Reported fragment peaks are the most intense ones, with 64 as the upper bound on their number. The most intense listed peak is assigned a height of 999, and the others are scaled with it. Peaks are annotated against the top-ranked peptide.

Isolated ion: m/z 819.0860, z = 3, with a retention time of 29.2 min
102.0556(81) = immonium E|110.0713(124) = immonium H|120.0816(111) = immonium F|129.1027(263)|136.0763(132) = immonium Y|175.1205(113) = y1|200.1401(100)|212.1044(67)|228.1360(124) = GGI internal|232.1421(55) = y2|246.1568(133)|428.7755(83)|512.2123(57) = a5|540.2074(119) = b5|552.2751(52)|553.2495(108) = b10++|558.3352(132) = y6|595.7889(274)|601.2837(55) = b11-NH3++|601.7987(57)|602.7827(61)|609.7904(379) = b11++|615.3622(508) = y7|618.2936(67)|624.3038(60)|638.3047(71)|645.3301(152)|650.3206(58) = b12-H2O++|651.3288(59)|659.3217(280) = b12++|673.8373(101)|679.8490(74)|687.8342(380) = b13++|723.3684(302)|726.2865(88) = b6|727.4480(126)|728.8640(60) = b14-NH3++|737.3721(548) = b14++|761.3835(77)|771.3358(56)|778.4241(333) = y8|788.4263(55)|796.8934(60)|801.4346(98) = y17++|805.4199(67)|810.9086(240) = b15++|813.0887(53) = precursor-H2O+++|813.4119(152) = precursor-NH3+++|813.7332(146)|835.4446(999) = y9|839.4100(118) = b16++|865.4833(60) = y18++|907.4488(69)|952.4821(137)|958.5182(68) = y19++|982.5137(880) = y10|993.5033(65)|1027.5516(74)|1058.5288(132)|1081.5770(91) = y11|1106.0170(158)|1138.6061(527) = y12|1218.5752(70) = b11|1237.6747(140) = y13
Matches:
#1 DGETHWKHGGIVGVFGYGGGVIGR (prob. 0.99)
Mods: none
Molecular formula: C111H163N33O31
Cleavages seen: 14 of 23
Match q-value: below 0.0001

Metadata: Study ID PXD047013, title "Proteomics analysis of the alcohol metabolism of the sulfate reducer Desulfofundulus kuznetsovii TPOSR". Organism(s): Desulfofundulus sp. TPOSR. Conditions of this sample: strain: TPOSR (DSM 110707); genome: GCF_011393055.1; material: cells; treatment: lactate (20 mM) as electron donor; time: mid-exponential phase. Protein digestion was performed with trypsin. MS2 spectra: HCD, acquired on Orbitrap Exploris 480.